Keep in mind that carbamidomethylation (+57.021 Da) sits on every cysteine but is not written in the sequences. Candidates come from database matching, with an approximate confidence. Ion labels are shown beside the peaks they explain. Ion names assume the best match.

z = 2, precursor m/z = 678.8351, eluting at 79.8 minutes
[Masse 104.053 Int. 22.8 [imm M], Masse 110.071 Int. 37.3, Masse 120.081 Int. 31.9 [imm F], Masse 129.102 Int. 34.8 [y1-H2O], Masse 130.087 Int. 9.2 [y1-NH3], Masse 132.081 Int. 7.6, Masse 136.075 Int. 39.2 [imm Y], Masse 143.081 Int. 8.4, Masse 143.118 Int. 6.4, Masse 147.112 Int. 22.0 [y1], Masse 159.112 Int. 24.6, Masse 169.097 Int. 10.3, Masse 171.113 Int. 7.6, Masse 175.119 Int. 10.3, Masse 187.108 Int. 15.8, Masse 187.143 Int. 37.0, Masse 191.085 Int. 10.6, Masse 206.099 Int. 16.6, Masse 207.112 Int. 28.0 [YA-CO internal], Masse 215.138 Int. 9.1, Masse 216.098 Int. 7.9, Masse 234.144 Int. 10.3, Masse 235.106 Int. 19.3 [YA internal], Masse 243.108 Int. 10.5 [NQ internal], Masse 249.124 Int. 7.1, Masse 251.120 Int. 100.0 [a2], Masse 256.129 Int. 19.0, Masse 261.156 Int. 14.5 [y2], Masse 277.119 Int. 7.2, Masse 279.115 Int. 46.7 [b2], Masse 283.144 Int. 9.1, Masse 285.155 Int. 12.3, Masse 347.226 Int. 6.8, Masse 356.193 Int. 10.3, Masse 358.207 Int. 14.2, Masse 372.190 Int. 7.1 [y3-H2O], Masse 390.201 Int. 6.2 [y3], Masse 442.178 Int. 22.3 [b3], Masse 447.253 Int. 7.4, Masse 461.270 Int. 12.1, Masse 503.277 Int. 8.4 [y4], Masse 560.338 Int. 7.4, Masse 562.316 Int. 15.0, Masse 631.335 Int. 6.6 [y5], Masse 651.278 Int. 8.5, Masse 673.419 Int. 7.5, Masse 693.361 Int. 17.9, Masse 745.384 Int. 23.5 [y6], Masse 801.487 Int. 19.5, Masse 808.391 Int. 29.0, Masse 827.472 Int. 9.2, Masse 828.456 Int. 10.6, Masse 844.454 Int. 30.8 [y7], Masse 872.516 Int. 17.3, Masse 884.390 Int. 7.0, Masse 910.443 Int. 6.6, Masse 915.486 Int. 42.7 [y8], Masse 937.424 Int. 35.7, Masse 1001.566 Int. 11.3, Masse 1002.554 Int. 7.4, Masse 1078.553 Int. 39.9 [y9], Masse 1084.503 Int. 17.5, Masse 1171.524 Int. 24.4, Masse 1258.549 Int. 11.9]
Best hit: MFYAVNQLENK (99%)
Modified residues: none | Calculated mass: 1355.6544 Da | Error: +0.9 ppm | Backbone bonds with an ion: 9 of 10 | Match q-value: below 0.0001 | Protein: Probable cytosol aminopeptidase (pepA, A0ABN3ZFQ5) | Taxon: Bacillus atrophaeus | Observed mass: 1355.656 Da | Order not fixed by the main ion series: M1-F2
Likely also present: LGNAEAGAILSNVK (2+, m/z 678.88): b2 171.113, b3 285.155, b4 356.193, y4 447.253, y5 560.338, y6 673.419, y9 872.516, y10 1001.566

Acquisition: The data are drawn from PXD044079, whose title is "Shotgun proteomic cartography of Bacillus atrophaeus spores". Sample: Bacillus atrophaeus ATCC 9372. Experimental condition: strain: ATCC 9372; material: spores; extract: SDS-PAGE single band, trypsin digest. The protease used was trypsin. Note that the instrument was Q Exactive HF.